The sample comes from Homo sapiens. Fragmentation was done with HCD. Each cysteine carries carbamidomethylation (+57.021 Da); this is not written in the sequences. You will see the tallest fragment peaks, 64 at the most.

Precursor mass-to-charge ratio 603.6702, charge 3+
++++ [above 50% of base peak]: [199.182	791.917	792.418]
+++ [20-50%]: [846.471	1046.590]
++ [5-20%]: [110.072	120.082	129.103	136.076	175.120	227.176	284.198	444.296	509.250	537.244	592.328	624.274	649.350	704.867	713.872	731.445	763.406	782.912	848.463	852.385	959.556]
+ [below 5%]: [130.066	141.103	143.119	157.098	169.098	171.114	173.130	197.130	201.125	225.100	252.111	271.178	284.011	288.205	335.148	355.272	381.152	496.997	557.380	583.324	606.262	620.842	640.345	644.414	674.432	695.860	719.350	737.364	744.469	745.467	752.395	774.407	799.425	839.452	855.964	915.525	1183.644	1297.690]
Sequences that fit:
* LIGVEGGHSIDSSLGVLR: confident, 99%
Modifications: none
Molecular formula: C78H133N23O26
Calculated monoisotopic mass: 1807.9792 Da
Source protein: Dipeptidase 1 (DPEP1, P16444)
Species: Homo sapiens
Residues the ladder does not order: G15-V16
Annotation:
175.12 y1
288.21 y2
444.30 y4
557.38 y5
644.41 y6
731.45 y7
846.47 y8
959.56 y9
1046.59 y10
1183.64 y11
592.33 y11++
620.84 y12++
1297.69 y13
649.35 y13++
713.87 y14++
791.92 y16++
848.46 y17++
227.18 b2
284.20 b3
763.41 b8
271.18 y2-NH3
583.32 y11-H2O++
640.35 y13-H2O++
704.87 y14-H2O++
782.91 y16-H2O++
839.45 y17-H2O++
752.40 b16-H2O++
199.18 a2
129.10 int(GV-CO)
143.12 int(IG-CO)
157.10 int(GV)
171.11 int(IG)
173.13 int(SI-CO)
201.13 int(SI)
225.10 int(HS)
252.11 int(GGH)
381.15 int(EGGH)
110.07 imm H
792.42 y16++ M+1